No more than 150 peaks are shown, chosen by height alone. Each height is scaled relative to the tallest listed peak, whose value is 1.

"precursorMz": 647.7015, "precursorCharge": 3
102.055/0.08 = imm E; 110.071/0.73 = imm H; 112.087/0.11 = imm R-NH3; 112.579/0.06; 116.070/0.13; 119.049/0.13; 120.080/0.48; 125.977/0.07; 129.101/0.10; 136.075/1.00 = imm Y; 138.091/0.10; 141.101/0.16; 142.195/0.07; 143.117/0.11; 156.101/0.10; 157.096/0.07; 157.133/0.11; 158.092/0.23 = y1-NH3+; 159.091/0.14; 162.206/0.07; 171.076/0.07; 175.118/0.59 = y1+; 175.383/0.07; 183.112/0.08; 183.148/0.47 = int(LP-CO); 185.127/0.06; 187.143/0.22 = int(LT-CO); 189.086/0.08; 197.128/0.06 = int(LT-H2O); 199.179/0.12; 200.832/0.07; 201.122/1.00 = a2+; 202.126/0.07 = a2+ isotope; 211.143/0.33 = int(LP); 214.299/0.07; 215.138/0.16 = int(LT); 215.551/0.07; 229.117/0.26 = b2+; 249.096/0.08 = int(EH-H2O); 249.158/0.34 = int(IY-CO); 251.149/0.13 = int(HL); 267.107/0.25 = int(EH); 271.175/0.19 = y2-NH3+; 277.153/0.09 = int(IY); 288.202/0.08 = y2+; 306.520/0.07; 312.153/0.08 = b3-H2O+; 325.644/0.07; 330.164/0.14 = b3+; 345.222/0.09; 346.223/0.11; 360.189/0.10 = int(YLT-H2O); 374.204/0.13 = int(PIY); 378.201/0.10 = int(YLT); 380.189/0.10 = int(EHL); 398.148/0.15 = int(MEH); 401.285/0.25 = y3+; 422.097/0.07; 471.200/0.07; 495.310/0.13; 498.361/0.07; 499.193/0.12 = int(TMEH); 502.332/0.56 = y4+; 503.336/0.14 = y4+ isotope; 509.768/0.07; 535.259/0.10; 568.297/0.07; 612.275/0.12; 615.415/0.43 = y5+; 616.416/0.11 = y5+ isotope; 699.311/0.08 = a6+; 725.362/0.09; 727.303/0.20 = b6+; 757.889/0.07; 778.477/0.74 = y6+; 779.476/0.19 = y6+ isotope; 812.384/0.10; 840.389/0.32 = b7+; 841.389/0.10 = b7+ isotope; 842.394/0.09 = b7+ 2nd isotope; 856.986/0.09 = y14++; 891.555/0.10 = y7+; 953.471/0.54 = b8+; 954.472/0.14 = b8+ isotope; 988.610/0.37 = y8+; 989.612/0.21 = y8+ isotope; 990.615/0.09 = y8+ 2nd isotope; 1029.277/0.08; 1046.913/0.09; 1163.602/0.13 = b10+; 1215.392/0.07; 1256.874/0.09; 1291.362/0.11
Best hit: DLTMEHLLPIYLTLLR, 99%
PTMs: none | Chemical formula: C90H149N21O24S | Calculated mass: 1940.0805 Da | Mass error: +1.1 ppm | Cleavages seen: 12 of 15 | Protein match: Protein phosphatase PP2A regulatory subunit A (bma-paa-1, A0A0J9XLP4) | Position in protein: 363-378 | Protein's organism: Brugia malayi | Stretches of unproven order: D1-L2, M4-H6

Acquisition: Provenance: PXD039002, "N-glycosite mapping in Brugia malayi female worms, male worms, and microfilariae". Sample origin: Brugia malayi. Experimental condition: material: microfilariae; time: microfilariae; treatment: PNGase F deglycosylation in 18O water; extract: total tryptic peptides (no enrichment). Proteolytic enzyme: trypsin. These are HCD spectra acquired on Q Exactive.